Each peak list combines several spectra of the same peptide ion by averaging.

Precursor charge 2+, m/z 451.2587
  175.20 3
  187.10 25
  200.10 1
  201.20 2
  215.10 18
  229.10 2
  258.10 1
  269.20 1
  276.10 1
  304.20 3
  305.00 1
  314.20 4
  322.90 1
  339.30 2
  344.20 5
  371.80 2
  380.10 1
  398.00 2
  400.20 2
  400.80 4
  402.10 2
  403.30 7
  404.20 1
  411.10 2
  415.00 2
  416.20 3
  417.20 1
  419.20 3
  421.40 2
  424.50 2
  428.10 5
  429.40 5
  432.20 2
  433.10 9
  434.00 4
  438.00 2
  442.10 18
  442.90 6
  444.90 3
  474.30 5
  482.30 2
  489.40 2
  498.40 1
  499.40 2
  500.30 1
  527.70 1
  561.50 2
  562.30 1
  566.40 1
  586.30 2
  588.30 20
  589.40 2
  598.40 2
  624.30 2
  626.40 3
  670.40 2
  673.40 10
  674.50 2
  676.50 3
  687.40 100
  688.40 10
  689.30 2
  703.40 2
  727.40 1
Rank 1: TIVNAVER
Probability: 0.99
PTMs: none
Molecular formula: C38H68N12O13
Explained intensity: 66%
Protein match: Chromatin structure-remodeling complex subunit snf21 (snf21, Q9UTN6)
Position in protein: 226-233
Peak identities: 175.20: y1 +R; 304.20: y2 +E; 403.30: y3 +V; 474.30: y4 +A; 588.30: y5 +N; 687.40: y6 +V; 344.20: y6²⁺; 400.80: y7²⁺ +I; 215.10: b2 +TI; 314.20: b3 +V; 499.40: b5 +NA; 187.10: a2; 442.10: prec-H2O²⁺; 404.20: y3 M+1; 589.40: y5 M+1; 688.40: y6 M+1

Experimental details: Sample source (organism): Schizosaccharomyces pombe. The spectra were recorded with CID fragmentation. MS2 resolution: low (0.5 m/z tolerance).